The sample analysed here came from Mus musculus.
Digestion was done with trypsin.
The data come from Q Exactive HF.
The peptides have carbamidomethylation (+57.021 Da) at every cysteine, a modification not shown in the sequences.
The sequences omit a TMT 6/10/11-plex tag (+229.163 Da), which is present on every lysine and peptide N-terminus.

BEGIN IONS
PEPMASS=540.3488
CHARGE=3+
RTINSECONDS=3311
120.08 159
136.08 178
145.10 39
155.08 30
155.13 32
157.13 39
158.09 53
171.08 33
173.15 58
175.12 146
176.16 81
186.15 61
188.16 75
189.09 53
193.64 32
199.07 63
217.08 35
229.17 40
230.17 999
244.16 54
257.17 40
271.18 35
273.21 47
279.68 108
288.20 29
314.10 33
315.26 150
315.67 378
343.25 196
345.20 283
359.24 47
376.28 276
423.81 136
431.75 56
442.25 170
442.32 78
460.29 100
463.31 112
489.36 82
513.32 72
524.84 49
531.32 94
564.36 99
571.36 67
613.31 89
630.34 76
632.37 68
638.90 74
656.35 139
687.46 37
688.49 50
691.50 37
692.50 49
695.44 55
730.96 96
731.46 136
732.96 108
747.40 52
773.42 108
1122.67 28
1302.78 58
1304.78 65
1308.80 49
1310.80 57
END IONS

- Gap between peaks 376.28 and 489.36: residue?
  The gap is 113.08, which matches leucine or isoleucine (L/I), residue mass 113.08.

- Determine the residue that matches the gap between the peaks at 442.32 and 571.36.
  The match is glutamate (E): gap 129.04, residue mass 129.04.

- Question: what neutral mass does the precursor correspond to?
  A neutral mass of 1618.025 Da follows from (m/z − 1.00728) × 3.

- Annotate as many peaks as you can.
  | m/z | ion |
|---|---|
| 230.17 | intact tag |
| 376.28 | y1+ |
| 343.25 | b1+ |
| 315.26 | a1+ |
| 423.81 | y3++ |
| 773.42 | b5+ |
| 489.36 | y2+ |
| 442.32 | b2+ |
| 638.90 | y7++ |
| 571.36 | b3+ |
| 524.84 | y5++ |

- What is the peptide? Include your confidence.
  IVESDKLK
Estimated probability: 0.99